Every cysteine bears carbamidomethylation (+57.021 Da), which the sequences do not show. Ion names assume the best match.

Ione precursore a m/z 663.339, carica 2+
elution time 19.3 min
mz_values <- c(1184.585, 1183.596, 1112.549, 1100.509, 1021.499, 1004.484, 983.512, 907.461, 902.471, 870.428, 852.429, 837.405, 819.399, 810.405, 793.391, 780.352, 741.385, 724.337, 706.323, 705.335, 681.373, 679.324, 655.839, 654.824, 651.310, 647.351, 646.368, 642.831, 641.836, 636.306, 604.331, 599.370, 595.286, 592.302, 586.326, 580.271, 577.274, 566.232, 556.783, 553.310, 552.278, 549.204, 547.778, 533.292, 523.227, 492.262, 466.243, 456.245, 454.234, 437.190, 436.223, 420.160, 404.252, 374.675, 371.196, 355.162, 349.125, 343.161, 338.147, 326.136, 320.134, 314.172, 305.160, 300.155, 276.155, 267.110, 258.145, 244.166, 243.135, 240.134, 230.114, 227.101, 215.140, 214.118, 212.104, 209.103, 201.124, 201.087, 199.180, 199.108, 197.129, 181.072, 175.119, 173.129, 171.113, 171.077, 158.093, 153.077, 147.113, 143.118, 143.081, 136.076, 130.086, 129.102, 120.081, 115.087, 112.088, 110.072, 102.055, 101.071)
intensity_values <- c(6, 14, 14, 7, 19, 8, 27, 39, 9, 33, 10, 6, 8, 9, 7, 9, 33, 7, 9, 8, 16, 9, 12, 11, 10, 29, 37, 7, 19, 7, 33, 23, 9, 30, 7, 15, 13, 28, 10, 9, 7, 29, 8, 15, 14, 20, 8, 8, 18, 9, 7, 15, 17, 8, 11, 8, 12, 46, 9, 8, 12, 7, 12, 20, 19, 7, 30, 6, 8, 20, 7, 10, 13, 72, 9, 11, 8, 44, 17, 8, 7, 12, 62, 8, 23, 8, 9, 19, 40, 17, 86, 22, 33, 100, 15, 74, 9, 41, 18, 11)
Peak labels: {"y1": 147.113, "y2": 276.155, "y3": 404.252, "y4": 533.292, "y5": 604.331, "y6": 741.385, "y6²⁺": 371.196, "y7": 870.428, "y8": 983.512, "y8²⁺": 492.262, "y9": 1112.549, "y9²⁺": 556.783, "y10": 1183.596, "y10²⁺": 592.302, "b1": 143.081, "b2": 214.118, "b3": 343.161, "b4": 456.245, "b7": 793.391, "y1-H2O": 129.102, "y1-NH3": 130.086, "y2-H2O": 258.145, "y9-H2O²⁺": 547.778, "a1": 115.087, "precursor-NH3²⁺": 654.824, "internal AE": 201.087, "internal HA": 209.103, "internal EI-CO": 215.140, "internal EI": 243.135, "internal EH": 267.110, "internal AEI": 314.172, "internal EHA-H2O": 320.134, "internal EHA": 338.147, "internal HAEK": 466.243, "imm E": 102.055, "imm H": 110.072}
Sequence: (carb)-VAEIEHAEKEK
Assignment confidence: 0.99
Formula: C56H92N16O21
Calculated mass: 1324.6623 Da
Matched intensity: 52%
Backbone bonds with an ion: 10 of 10
Species: Homo sapiens
Neutral mass: 1324.663 Da

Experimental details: Sample: Homo sapiens. The protein sample was treated with trypsin for digestion. Fragmented using HCD.